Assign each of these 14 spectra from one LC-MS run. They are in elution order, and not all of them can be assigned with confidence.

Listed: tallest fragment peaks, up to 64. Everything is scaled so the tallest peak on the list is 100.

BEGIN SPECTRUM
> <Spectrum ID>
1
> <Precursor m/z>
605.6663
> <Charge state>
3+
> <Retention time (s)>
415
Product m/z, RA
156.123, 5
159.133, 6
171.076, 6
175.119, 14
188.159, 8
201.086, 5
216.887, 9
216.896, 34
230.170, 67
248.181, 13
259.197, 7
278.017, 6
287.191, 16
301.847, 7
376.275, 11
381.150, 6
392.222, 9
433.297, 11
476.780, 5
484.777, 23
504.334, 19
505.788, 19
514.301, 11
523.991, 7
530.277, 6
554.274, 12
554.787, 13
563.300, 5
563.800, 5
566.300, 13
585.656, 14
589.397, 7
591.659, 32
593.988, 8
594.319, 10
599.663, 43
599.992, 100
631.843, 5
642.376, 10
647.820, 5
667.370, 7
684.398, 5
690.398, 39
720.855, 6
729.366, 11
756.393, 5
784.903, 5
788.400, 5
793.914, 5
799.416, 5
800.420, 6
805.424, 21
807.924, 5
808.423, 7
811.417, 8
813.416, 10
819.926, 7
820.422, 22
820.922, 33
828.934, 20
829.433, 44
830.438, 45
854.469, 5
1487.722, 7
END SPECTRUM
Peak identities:
- parent-NH3^3+, 599.99
- whole tag, 230.17
- parent-H2O^3+, 599.66
- y5, 690.40
- y6, 805.42
- b8^2+, 505.79
- y3, 504.33
- b1, 287.19
- y9^2+, 566.30
- b9-NH3^2+, 554.79
- y2, 433.30
- y1, 376.28
- a1, 259.20
- b5-NH3, 667.37
- b11-NH3^2+, 647.82
- y13-NH3^2+, 756.39
- b9^2+ isotope, 563.80
- y6-NH3, 788.40
- b9^2+, 563.30
- b5, 684.40
- b7, 854.47
Suggested sequence: (tmt)-GPSGRP(ox)GRDGEAGK(tmt) 75%

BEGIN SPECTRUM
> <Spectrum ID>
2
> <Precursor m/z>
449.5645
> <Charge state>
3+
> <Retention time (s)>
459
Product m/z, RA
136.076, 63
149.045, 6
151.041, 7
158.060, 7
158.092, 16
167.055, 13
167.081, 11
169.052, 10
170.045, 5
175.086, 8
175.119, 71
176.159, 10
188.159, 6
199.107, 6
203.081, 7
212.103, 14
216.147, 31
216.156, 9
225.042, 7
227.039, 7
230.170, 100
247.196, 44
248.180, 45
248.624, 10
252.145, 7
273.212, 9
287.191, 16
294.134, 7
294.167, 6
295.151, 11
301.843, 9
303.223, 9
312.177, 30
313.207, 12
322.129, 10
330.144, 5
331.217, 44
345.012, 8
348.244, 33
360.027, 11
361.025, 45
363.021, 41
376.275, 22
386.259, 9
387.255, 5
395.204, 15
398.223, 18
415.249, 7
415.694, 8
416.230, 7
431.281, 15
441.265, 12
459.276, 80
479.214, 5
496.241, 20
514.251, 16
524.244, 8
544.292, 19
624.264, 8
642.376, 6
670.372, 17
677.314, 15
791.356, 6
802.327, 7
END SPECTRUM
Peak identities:
- whole tag, 230.17
- b2, 459.28
- y1, 175.12
- Y immonium, 136.08
- b1, 331.22
- y2, 312.18
- y3-H2O, 496.24
- b4, 670.37
- y1-NH3, 158.09
- y3, 514.25
- a2, 431.28
- y4, 677.31
- b2-H2O, 441.27
- y2-NH3, 295.15
- a1, 303.22
- y5, 791.36
- a4, 642.38
- y2-H2O, 294.17
Suggested sequence: (tmt)-TQPNYW(ox)HR 90%
Share of listed intensity explained: 47%

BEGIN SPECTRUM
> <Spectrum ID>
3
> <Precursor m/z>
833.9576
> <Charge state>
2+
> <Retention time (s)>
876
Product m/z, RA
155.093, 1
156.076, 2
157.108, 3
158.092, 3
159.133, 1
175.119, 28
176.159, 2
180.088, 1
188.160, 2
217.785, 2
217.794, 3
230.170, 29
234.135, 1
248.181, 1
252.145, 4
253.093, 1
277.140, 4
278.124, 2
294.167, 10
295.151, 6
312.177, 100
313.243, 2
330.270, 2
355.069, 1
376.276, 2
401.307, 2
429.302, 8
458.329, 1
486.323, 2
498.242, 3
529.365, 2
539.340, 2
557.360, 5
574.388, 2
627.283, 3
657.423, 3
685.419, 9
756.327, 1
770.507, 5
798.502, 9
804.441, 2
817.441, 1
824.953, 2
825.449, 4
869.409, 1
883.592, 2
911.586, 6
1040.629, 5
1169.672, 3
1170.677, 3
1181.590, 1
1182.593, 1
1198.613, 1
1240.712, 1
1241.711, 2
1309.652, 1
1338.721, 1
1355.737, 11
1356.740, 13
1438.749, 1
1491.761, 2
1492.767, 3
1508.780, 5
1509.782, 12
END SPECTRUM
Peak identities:
- y2, 312.18
- whole tag, 230.17
- y1, 175.12
- b10 isotope, 1356.74
- b10, 1355.74
- y2-H2O, 294.17
- b4, 685.42
- b5, 798.50
- b2, 429.30
- b6, 911.59
- y2-NH3, 295.15
- b3, 557.36
- b7, 1040.63
- a5, 770.51
- parent-NH3^2+, 825.45
- y1-NH3, 158.09
- y4, 498.24
- a4, 657.42
- b8 isotope, 1170.68
- y5, 627.28
- y1-H2O, 157.11
- b8, 1169.67
- a2, 401.31
- a1, 330.27
- a3, 529.37
- parent-H2O^2+, 824.95
- a6, 883.59
- b9 isotope, 1241.71
- y6, 756.33
- y7, 869.41
- b9, 1240.71
- int. DH, 253.09
- y11, 1309.65
- b10-NH3, 1338.72
Suggested sequence: (tmt)-KAQQLIEEADHR 85%; or K(tmt)AQQLIEEADHR 10%
Too few site-determining ions to place the modification firmly.
Share of listed intensity explained: 81%

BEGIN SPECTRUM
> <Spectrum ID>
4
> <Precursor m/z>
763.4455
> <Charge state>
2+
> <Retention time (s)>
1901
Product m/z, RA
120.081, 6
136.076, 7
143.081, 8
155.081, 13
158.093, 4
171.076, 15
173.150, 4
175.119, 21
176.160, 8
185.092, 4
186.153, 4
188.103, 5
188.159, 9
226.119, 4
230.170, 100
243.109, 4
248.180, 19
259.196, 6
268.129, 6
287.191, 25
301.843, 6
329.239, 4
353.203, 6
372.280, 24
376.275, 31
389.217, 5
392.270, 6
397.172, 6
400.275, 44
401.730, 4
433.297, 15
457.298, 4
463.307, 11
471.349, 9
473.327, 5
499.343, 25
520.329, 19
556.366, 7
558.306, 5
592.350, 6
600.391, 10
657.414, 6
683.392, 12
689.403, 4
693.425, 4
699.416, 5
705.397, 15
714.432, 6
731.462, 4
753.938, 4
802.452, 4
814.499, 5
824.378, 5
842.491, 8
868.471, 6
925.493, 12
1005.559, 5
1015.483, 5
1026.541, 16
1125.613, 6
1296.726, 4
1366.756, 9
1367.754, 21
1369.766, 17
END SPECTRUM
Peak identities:
- whole tag, 230.17
- b2, 400.28
- y1, 376.28
- b1, 287.19
- b3, 499.34
- a2, 372.28
- y3, 520.33
- y8, 1026.54
- y4, 683.39
- y7, 925.49
- y2, 463.31
- b4, 600.39
- a3, 471.35
- b7, 842.49
- Y immonium, 136.08
- a1, 259.20
- y6, 868.47
- b5, 657.41
- y9, 1125.61
- b6, 714.43
- a7, 814.50
- b8, 1005.56
- int. GGQ, 243.11
- parent-H2O^2+, 753.94
Suggested sequence: (tmt)-GLVTGGQYGSK(tmt) isolated at M+1 99%
Share of listed intensity explained: 57%

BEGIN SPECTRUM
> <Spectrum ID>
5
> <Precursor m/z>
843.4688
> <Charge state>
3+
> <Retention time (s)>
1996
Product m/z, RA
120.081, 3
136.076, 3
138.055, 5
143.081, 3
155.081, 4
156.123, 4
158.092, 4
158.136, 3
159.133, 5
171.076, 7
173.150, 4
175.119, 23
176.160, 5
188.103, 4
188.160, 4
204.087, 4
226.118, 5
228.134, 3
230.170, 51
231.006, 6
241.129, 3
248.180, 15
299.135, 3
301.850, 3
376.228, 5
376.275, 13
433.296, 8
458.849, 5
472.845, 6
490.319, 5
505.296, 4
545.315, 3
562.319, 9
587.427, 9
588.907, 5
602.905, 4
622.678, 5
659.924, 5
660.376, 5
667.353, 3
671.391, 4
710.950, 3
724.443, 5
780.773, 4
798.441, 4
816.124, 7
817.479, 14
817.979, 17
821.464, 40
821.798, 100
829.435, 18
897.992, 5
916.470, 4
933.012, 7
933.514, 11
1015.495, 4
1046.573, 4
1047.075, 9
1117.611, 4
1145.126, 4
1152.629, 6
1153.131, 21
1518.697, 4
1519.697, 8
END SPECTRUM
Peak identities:
- parent-CH4SO^3+ isotope, 821.80
- whole tag, 230.17
- parent-CH4SO^3+, 821.46
- y1, 175.12
- y7-CH4SO, 829.44
- b8^2+ isotope, 817.98
- b8^2+, 817.48
- b10^2+ isotope, 933.51
- b12^2+ isotope, 1047.08
- b1, 587.43
- y13-CH4SO isotope, 1519.70
- b10^2+, 933.01
- b2^2+, 472.85
- b6^2+, 724.44
- b5^2+, 659.92
- y1-NH3, 158.09
- y13-CH4SO, 1518.70
- b12^2+, 1046.57
- y9-CH4SO, 1015.50
- b4^2+, 602.91
- Y immonium, 136.08
Suggested sequence: (tmt)-K(tmt)K(tmt)PYNEADC(cam)AINLM(ox)R isolated at M+2 90%
Share of listed intensity explained: 60%

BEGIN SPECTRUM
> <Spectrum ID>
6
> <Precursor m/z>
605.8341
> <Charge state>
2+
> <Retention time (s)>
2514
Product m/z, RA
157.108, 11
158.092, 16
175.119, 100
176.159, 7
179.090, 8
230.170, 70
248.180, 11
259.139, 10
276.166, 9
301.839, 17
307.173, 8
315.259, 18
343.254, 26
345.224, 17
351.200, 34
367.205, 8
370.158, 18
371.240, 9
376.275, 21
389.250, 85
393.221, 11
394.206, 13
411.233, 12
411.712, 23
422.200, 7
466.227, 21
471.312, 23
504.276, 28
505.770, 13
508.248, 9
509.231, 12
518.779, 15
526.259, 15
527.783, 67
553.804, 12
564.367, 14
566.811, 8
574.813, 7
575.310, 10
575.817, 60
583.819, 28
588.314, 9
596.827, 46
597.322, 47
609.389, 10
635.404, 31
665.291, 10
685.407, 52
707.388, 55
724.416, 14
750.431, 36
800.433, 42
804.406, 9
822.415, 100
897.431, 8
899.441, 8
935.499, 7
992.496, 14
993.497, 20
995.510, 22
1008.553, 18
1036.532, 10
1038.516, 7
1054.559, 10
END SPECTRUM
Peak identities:
- y1, 175.12
- b5, 822.42
- y3, 389.25
- whole tag, 230.17
- b4, 707.39
- parent-NH3^2+, 597.32
- parent-H2O^2+, 596.83
- y4, 504.28
- b1, 343.25
- b2, 471.31
- a1, 315.26
- y1-NH3, 158.09
- y1-H2O, 157.11
- y2-NH3, 259.14
- b5-H2O, 804.41
- y2, 276.17
- y3-H2O, 371.24
- b6, 935.50
Suggested sequence: (tmt)-LQVDDLTR + a sodium ion in place of a proton (+21.982 Da) (site open) 90%

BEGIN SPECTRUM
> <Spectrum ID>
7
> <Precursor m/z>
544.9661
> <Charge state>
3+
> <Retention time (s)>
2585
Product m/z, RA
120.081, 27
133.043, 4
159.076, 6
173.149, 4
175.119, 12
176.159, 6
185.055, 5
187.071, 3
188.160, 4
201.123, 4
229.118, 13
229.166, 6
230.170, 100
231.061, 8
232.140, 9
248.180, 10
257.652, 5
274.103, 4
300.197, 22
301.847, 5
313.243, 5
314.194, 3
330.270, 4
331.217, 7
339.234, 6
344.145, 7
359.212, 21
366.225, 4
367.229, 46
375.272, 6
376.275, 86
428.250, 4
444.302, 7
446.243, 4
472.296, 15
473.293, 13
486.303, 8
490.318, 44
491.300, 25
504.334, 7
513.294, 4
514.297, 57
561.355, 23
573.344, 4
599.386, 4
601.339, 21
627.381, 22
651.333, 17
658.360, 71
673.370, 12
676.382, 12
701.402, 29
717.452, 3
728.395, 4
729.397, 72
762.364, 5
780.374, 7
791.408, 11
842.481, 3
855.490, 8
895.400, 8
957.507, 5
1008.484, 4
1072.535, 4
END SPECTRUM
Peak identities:
- whole tag, 230.17
- y1, 376.28
- b5, 729.40
- b4, 658.36
- y2, 490.32
- a5, 701.40
- y3, 561.36
- b3, 601.34
- b1, 359.21
- b2, 472.30
- int. LD, 229.12
- y2-NH3, 473.29
- y4, 676.38
- y5, 791.41
- int. DN(deam), 231.06
- a1, 331.22
- int. LDN(deam), 344.15
- a2, 444.30
- int. EG-CO, 159.08
- b7, 957.51
- int. LD-CO, 201.12
- a3, 573.34
- b8, 1072.54
- int. EG, 187.07
- b6, 842.48
Suggested sequence: (tmt)-ELEGALDN(deam)ANK(tmt) 99%
Share of listed intensity explained: 60%

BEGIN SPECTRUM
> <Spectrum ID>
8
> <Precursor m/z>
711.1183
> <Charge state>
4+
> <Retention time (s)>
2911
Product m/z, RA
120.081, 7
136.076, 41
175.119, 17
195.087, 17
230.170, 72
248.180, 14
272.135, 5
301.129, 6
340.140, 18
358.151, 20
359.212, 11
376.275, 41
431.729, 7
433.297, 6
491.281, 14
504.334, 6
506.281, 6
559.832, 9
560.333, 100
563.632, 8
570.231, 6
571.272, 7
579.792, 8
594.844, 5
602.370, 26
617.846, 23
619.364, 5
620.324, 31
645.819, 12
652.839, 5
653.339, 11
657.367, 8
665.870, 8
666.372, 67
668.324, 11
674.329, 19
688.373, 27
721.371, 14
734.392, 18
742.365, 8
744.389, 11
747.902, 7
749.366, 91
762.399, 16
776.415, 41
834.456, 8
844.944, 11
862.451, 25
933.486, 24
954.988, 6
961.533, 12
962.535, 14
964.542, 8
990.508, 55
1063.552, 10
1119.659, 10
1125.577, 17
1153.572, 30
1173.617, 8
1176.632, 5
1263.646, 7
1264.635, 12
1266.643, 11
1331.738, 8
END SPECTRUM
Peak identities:
- y5^2+, 560.33
- b5, 749.37
- whole tag, 230.17
- y7^2+, 666.37
- b8, 990.51
- Y immonium, 136.08
- y1, 376.28
- y9^2+, 776.42
- b4, 620.32
- b9, 1153.57
- y3, 602.37
- b6, 862.45
- b7, 933.49
- y6^2+, 617.85
- int. GYH, 358.15
- b11^2+, 674.33
- a9, 1125.58
- int. HG, 195.09
- y4, 762.40
- a5, 721.37
- b3, 491.28
- b10^2+, 645.82
- y4-H2O, 744.39
- y10^2+, 844.94
- y5, 1119.66
- y10^3+, 563.63
- y7-H2O^2+, 657.37
- a6, 834.46
- y7, 1331.74
- F immonium, 120.08
- y8^2+, 747.90
- int. YH, 301.13
- y12^2+, 954.99
Suggested sequence: (tmt)-GGFEEIAGYHGYPN(deam)K(tmt)C(cam)PEK(tmt) 99%
Share of listed intensity explained: 75%

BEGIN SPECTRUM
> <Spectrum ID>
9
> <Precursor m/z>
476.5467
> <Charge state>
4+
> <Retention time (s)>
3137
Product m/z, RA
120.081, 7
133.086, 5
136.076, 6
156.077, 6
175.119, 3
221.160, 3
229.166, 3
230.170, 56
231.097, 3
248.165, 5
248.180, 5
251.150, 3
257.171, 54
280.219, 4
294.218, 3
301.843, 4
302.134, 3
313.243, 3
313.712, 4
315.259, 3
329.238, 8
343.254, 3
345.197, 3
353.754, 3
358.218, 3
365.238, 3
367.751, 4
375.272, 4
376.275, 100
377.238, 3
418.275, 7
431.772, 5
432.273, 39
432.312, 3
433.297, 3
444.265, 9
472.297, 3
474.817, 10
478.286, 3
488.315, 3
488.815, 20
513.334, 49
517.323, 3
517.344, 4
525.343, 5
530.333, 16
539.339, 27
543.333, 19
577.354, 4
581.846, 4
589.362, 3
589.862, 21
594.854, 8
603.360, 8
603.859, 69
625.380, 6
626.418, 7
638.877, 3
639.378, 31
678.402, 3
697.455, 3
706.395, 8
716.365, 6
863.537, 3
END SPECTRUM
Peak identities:
- y1, 376.28
- b6^2+, 603.86
- whole tag, 230.17
- y2^2+, 257.17
- y2, 513.33
- b3^2+, 432.27
- b7^2+, 639.38
- b5^2+, 539.34
- b4^2+, 488.82
- b5-H2O^2+, 530.33
- b6-H2O^2+, 594.85
- y3, 626.42
- F immonium, 120.08
- y3^2+, 313.71
- b2^2+, 367.75
- int. TE, 231.10
- y4, 697.46
- int. LH, 251.15
- b3, 863.54
- int. TEA, 302.13
- b1^2+, 294.22
Suggested sequence: (tmt)-K(tmt)FEITEALHK(tmt) 99%
Share of listed intensity explained: 70%
Cleavage: one end was not made by the enzyme

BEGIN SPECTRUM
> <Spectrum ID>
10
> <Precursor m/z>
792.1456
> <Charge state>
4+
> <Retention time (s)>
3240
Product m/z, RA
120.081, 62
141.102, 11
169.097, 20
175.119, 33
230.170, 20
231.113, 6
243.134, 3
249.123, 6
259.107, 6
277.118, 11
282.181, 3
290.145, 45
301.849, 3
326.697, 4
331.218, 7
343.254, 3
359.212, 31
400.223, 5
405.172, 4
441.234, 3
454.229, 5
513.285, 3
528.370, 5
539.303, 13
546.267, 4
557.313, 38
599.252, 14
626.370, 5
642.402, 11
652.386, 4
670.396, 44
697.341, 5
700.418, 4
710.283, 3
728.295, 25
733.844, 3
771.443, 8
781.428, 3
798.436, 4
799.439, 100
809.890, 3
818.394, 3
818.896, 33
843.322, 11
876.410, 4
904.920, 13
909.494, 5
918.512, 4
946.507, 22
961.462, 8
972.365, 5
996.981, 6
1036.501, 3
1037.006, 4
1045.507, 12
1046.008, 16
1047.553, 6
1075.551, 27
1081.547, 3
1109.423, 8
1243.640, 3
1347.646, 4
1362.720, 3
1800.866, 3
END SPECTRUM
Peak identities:
- b5, 799.44
- F immonium, 120.08
- y2, 290.15
- b4, 670.40
- b3, 557.31
- y12^2+, 818.90
- y1, 175.12
- b1, 359.21
- b7, 1075.55
- y6, 728.30
- b6, 946.51
- whole tag, 230.17
- int. PA, 169.10
- y17^2+ isotope, 1046.01
- y5, 599.25
- y14^2+, 904.92
- b3-H2O, 539.30
- y17^2+, 1045.51
- int. EF, 277.12
- int. PA-CO, 141.10
- a4, 642.40
- y7, 843.32
- y9, 1109.42
- a5, 771.44
- y15^2+, 961.46
- a1, 331.22
- int. EF-CO, 249.12
- a7, 1047.55
- y16^2+, 996.98
- int. EF-H2O, 259.11
- int. PALGD, 454.23
- y8, 972.37
- int. GLK(tmt), 528.37
- y17^3+, 697.34
- a6, 918.51
- y17-H2O^2+ isotope, 1037.01
- y3, 405.17
- y13^2+, 876.41
- y12^3+, 546.27
- b4-H2O, 652.39
- y6-H2O, 710.28
- int. PAL, 282.18
- int. PTIE, 441.23
- y10^2+, 733.84
- int. IE, 243.13
- y17-H2O^2+, 1036.50
- b9, 1243.64
- y12-H2O^2+, 809.89
- b5-H2O, 781.43
Suggested sequence: (tmt)-EPTIEFEPALGDGLK(tmt)HEDEGHDDR isolated at M+1 99%
Share of listed intensity explained: 93%

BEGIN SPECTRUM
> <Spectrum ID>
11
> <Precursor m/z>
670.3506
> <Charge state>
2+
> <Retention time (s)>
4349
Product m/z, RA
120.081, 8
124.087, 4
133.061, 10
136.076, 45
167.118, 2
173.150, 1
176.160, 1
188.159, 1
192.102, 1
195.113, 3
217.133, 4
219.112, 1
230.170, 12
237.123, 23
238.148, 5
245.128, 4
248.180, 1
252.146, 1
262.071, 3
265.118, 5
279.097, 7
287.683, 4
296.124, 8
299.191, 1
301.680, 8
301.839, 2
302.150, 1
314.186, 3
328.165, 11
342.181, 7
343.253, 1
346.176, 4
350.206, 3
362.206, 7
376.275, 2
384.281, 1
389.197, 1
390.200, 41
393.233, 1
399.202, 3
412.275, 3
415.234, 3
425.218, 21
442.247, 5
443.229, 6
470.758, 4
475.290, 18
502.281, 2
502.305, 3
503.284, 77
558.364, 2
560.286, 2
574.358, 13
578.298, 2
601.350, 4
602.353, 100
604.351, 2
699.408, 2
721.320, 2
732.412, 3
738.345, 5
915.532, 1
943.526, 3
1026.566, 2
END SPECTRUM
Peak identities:
- b3, 602.35
- b2, 503.28
- Y immonium, 136.08
- b1, 390.20
- int. TY-CO, 237.12
- a2, 475.29
- a3, 574.36
- whole tag, 230.17
- int. PFT-H2O, 328.17
- y1, 133.06
- y2, 296.12
- F immonium, 120.08
- a1, 362.21
- y2-NH3, 279.10
- int. PPF, 342.18
- int. PPFT, 443.23
- int. TY, 265.12
- y6, 738.35
- int. PF-CO, 217.13
- int. PF, 245.13
- int. PFT, 346.18
- b6, 943.53
- int. PP, 195.11
- b7-H2O, 1026.57
- int. PP-CO, 167.12
- b4, 699.41
- y6-NH3, 721.32
- a6, 915.53
Suggested sequence: (tmt)-C(cam)IVPPFTYN 99%
Share of listed intensity explained: 80%
Cleavage: one end was not made by the enzyme

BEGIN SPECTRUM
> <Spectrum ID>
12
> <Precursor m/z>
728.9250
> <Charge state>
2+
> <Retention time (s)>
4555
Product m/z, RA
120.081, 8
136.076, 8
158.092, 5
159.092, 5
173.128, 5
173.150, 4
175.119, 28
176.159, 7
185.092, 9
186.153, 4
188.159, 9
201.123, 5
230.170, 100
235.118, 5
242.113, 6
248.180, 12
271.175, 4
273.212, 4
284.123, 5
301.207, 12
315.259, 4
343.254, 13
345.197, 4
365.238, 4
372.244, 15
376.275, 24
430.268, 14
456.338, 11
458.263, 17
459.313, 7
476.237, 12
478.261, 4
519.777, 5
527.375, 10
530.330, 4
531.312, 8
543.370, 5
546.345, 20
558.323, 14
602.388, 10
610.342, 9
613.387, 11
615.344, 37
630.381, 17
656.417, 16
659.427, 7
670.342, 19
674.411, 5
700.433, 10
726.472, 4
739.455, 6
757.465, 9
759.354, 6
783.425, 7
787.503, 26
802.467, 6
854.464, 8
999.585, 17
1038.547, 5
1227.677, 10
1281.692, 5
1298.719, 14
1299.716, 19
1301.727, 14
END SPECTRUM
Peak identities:
- whole tag, 230.17
- y1, 175.12
- y7, 787.50
- b4, 670.34
- y9, 999.59
- b2, 458.26
- a2, 430.27
- b6, 854.46
- b5, 783.43
- b8-H2O, 1038.55
- y1-NH3, 158.09
- y2-NH3, 271.18
Suggested sequence: (tmt)-PMPDLATTLIR 99%
Share of listed intensity explained: 34%

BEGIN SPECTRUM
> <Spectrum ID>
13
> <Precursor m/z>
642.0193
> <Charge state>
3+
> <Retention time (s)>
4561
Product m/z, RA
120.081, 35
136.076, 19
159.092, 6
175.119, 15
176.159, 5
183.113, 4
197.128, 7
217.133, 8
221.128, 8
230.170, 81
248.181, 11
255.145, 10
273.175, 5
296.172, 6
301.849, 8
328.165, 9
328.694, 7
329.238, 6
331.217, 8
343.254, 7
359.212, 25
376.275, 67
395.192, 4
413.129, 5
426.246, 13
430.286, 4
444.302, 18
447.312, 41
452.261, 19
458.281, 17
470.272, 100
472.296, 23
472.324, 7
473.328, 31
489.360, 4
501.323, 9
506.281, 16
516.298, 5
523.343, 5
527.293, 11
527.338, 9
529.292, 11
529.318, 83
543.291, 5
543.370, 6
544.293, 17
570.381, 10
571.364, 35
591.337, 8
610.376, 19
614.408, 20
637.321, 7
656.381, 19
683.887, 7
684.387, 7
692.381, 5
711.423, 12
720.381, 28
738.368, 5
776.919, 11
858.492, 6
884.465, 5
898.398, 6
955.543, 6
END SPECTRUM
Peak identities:
- whole tag, 230.17
- y1, 376.28
- y2, 447.31
- F immonium, 120.08
- b4, 720.38
- Y immonium, 136.08
- y3, 610.38
- b4-CH4SO, 656.38
- b2, 444.30
- y4, 711.42
- b3-CH4SO, 527.34
- b1, 331.22
- b3, 591.34
- y5, 858.49
- a4, 692.38
- y2-NH3, 430.29
Suggested sequence: (tmt)-TLM(ox)EPFTFTYAK(tmt) isolated at M+1 99%
Share of listed intensity explained: 37%

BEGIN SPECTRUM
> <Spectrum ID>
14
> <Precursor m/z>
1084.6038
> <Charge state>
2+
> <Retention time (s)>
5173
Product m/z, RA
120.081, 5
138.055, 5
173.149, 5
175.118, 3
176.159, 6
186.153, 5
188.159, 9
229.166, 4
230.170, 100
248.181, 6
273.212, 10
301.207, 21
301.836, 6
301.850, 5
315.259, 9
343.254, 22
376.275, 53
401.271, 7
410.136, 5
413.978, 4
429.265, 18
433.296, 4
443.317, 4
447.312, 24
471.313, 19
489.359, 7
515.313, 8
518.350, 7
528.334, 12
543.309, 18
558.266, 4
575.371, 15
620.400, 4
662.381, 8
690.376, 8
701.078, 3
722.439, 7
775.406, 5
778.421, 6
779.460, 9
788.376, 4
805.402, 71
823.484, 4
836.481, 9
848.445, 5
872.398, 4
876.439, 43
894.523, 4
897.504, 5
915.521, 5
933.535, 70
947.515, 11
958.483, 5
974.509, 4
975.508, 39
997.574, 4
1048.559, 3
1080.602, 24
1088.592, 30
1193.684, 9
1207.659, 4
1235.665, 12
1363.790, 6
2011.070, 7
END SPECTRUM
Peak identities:
- whole tag, 230.17
- y1, 376.28
- b1, 343.25
- b2, 471.31
- b3, 528.33
- a1, 315.26
- b5, 722.44
- y2, 489.36
- y13^2+, 848.45
- y5, 897.50
- F immonium, 120.08
- y3, 620.40
- b7, 894.52
- b6, 823.48
- a2, 443.32
Suggested sequence: (tmt)-LQGPPTAFEVNYMLK(tmt) isolated at M+2 85%
Share of listed intensity explained: 30%

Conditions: The material is from Haliotis discus hannai. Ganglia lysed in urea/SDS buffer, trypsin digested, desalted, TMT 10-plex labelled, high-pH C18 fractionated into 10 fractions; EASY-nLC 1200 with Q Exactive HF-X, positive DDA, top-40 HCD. Sample conditions: run type: fraction series; material: cerebral ganglion; time of day: 00:00 (group D) and 12:00 (group L) mixed in TMT set. Proteins were subjected to digestion with trypsin. The fragments were produced by HCD.